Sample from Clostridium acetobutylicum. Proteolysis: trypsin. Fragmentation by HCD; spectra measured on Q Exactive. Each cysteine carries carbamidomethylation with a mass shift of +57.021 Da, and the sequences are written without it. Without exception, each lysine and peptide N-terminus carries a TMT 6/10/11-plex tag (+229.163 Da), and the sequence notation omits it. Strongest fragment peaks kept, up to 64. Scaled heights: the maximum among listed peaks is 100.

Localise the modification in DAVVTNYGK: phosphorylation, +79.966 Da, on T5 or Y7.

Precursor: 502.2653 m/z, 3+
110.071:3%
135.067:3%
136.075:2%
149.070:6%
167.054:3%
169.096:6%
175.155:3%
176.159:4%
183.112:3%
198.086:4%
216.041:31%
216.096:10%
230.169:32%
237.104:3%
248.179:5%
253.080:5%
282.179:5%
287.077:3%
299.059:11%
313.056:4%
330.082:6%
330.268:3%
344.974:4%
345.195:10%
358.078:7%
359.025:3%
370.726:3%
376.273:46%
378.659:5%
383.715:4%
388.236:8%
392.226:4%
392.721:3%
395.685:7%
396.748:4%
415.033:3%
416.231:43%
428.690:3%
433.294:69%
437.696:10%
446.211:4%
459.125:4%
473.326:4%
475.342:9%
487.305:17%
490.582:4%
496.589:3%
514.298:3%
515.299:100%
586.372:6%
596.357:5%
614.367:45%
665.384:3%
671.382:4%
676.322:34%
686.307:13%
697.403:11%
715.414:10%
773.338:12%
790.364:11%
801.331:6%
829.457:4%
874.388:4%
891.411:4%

Modified at Y7: DAVVTNY(ph)GK. The observation of y3 at 676.322, b5 at 715.414 and y4 at 790.364 is consistent with Y7 and inconsistent with T5.

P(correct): 99%
Annotated peaks: Imm-Y = 136.08, int(TN-H2O) = 198.09, Imm-Y(ph) = 216.04, int(TN) = 216.10, intact tag = 230.17, int(NY(ph)-CO) = 330.08, b1 = 345.20, int(NY(ph)) = 358.08, y1 = 376.27, a2 = 388.24, y4²⁺ = 395.69, b2 = 416.23, y2 = 433.29, y5-NH3²⁺ = 437.70, y5²⁺ = 446.21, int(TNY(ph)) = 459.13, a3 = 487.31, precursor-NH3³⁺ = 496.59, b3 = 515.30, a4 = 586.37, b4-H2O = 596.36, b4 = 614.37, y3 = 676.32, b5-H2O = 697.40, b5 = 715.41, y4-NH3 = 773.34, y4 = 790.36, b6 = 829.46, y5-NH3 = 874.39, y5 = 891.41